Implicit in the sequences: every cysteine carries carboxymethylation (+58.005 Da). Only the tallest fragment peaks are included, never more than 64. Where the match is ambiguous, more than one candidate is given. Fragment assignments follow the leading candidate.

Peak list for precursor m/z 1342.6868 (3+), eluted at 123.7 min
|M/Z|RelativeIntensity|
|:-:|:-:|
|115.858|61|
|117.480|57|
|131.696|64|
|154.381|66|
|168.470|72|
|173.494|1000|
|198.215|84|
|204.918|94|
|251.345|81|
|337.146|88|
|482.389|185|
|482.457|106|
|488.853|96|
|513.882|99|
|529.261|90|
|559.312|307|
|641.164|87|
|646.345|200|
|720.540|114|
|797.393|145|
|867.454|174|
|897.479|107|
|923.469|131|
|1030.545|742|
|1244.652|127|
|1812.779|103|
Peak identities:
559.312	y5
646.345	y6 +S
1030.545	y10
1244.652	y12 +TL
529.261	b5
867.454	b8 +PIQ
797.393	b14++
Likeliest peptide: SKPSEPIQPVNTWEISSLPSSTVTSETLPSSLSPSVEK
Match probability: 0.60
Observed mass: 4025.039 Da

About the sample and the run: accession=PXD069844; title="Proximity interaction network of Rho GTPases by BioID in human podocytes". Origin (species): Homo sapiens. BioID proximity labelling in immortalized human podocytes with BirA-tagged RhoA, Rac1 and Cdc42 baits. Baits cover wild-type, nucleotide-free and constitutively active forms to map interactors of each nucleotide state. The proteins were cleaved with trypsin. The instrument was Orbitrap Fusion.